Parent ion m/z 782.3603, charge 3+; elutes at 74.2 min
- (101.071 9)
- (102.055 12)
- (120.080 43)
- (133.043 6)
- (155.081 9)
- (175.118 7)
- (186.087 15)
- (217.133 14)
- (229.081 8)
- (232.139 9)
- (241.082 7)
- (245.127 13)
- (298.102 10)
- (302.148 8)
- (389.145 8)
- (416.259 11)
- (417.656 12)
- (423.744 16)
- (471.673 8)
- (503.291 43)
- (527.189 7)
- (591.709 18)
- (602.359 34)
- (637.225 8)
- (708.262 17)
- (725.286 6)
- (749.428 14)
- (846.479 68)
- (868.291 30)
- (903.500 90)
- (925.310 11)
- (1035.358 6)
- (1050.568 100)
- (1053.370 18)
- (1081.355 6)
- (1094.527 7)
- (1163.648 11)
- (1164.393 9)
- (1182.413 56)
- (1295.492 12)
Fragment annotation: y(1) at 175.118, y(2) at 232.139, y(4) at 416.259, y(5) at 503.291, y(6) at 602.359, y(7) at 749.428, y(8) at 846.479, y(8)(2+) at 423.744, y(9) at 903.500, y(10) at 1050.568, y(11) at 1163.648, b(5) at 637.225, b(6) at 708.262, b(7) at 868.291, b(8) at 925.310, b(9) at 1053.370, b(10) at 1182.413, b(11) at 1295.492, b(9)-18 at 1035.358, b(10)-18 at 1164.393, internal GP at 155.081, internal GQ at 186.087, internal PF-28 at 217.133, internal PF at 245.127, internal FGP at 302.148, imm. Q at 101.071, imm. E at 102.055, imm. F at 120.080, imm. C(cam) at 133.043
Peptide: TPYC(+57.02)DAC(+57.02)GQEIFGPFVSAIGR 98%
PTMs: carbamidomethylation on C4 and carbamidomethylation on C7; Chemical formula: C103H153N27O32S2; Explained intensity: 88%; Bond coverage: 15 of 20; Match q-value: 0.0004; Precursor neutral mass: 2344.059 Da

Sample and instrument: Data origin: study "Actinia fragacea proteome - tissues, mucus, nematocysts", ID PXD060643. Species: Actinia fragacea. Sample conditions: extract: SDT buffer protein extract, trypsin digest. Digestion protease: trypsin. Instrument: Q Exactive HF, HCD.